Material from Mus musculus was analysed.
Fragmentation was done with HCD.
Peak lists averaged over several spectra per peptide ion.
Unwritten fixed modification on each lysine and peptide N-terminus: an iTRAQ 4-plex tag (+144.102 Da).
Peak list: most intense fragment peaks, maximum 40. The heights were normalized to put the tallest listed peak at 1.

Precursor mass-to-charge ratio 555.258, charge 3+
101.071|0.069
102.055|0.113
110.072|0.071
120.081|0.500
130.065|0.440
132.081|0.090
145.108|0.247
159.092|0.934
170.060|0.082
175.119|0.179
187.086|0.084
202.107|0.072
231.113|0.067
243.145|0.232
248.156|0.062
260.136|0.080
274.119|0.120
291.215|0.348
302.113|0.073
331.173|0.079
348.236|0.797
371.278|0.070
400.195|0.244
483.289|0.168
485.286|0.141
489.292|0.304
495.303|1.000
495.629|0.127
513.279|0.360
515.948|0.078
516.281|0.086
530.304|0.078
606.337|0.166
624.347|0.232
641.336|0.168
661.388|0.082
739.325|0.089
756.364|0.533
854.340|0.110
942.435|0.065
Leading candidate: DAS(ph)LQDWEFGK
Reliability: very high
Bonds covered: 7 of 10
Taxon: Mus musculus
Stretches of unproven order: S3-D6
Marked peaks:
mz,ion
101.07,immonium Q
102.06,immonium E
120.08,immonium F
145.11,intact tag
159.09,immonium W
248.16,y3++
260.14,b1
274.12,internal DW-CO
291.22,y1
302.11,internal DW
331.17,b2
348.24,y2
400.20,b3-H3PO4
495.30,y3
513.28,b4-H3PO4
606.34,y4-H2O
624.35,y4
641.34,b5-H3PO4
756.36,b6-H3PO4
854.34,b6
942.44,b7-H3PO4